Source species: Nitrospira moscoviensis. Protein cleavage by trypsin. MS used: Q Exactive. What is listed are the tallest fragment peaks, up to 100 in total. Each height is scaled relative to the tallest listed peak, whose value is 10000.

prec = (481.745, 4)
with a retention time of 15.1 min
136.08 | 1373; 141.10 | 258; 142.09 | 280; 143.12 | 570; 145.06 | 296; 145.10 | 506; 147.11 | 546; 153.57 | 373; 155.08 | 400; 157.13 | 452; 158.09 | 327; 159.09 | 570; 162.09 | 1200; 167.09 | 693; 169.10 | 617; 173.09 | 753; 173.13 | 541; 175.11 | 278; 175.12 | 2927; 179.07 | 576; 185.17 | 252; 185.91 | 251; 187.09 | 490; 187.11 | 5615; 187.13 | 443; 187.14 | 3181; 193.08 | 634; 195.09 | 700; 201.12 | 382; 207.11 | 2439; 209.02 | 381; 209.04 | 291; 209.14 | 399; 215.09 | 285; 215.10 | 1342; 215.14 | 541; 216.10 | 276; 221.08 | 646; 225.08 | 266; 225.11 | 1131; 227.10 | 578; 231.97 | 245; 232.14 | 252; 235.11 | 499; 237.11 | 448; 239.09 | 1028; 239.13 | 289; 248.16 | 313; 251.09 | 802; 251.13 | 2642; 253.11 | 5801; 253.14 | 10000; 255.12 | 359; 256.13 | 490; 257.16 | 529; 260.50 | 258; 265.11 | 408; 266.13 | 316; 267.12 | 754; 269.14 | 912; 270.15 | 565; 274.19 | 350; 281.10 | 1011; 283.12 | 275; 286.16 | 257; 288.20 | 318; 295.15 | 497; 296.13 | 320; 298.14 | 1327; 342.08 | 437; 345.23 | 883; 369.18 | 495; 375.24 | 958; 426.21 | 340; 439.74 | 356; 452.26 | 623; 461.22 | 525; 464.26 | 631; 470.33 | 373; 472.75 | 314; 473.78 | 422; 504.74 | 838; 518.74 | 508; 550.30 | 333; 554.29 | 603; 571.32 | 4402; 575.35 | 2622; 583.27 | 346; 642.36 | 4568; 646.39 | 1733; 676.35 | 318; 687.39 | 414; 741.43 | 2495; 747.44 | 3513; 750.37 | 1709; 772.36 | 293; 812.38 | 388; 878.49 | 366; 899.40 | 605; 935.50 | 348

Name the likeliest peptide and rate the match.
FSGATHGLM[Oxidation]AGHVAPEAVR - 99%

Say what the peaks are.
175.12,y1
274.19,y2
345.23,y3
571.32,y5
286.16,y5(2+)
642.36,y6
741.43,y7
878.49,y8
935.50,y9
235.11,b2
158.09,y1-NH3
257.16,y2-NH3
554.29,y5-NH3
583.27,b6-H2O
207.11,a2
266.13,internal AGH
298.14,internal APE
369.18,internal APEA
Probable co-eluting peptide: DVTATVTVR (2+, m/z 481.27): b2 215.10, y3 375.24, y5 575.35, y6 646.39, y7 747.44